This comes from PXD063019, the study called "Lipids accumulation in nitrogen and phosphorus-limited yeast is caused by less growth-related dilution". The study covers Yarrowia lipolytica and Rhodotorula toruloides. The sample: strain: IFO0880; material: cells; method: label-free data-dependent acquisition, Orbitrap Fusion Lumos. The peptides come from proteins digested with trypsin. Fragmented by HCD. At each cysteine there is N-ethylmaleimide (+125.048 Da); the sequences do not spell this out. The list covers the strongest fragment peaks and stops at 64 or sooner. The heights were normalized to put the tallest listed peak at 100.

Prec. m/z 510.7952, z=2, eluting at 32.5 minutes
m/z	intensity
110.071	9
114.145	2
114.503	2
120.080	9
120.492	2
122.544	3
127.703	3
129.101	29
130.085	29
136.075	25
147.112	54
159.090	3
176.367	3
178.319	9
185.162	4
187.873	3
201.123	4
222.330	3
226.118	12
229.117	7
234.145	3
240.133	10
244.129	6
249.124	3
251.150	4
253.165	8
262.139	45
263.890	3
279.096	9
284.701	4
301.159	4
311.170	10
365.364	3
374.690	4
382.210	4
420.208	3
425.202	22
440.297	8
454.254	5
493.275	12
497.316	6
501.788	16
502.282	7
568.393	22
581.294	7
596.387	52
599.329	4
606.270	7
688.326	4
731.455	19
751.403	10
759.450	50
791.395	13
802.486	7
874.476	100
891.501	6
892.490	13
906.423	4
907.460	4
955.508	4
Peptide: LRGIGVYDK [confident]
Chemical formula: C46H77N13O13 | Theoretical neutral mass: 1019.5764 Da | Precursor mass error: -0.5 ppm | Intensity explained: 71% | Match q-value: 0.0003 | Order not fixed by the main ion series: G3-I4
Peak labels:
- b8, 874.48
- y1, 147.11
- b6, 596.39
- b7, 759.45
- y2, 262.14
- y1-H2O, 129.10
- y1-NH3, 130.09
- imm. Y, 136.08
- a6, 568.39
- y3, 425.20
- a7, 731.46
- precursor-H2O(2+), 501.79
- y7, 751.40
- int. YD, 279.10
- b2-NH3, 253.17
- b4, 440.30
- precursor-NH3(2+), 502.28
- y5, 581.29
- b5, 497.32
- y2-H2O, 244.13
- y8(2+), 454.25